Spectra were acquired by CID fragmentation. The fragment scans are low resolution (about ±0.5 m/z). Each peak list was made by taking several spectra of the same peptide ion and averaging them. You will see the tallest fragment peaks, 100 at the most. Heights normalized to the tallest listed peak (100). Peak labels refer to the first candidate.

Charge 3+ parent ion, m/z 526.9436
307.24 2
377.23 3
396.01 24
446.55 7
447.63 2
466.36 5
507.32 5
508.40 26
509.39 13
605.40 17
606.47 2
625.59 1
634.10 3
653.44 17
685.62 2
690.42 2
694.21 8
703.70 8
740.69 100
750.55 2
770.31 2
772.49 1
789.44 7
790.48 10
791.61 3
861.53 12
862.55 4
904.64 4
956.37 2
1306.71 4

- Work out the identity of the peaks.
  377.23 [y3], 653.44 [y5], 790.48 [y6], 396.01 [y6^2], 861.53 [y7], 740.69 [y12^2], 605.40 [b5], 789.44 [b7], 507.32 [y4-NH3], 606.47 [b5 M+1], 791.61 [y6 M+1], 862.55 [y7 M+1]

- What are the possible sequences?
  (+28.03)-AITQYIAHEFSDK(+28.03) - 99%

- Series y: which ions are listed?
  y3, y5, y6, y7 and y12.

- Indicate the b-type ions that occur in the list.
  b5 and b7.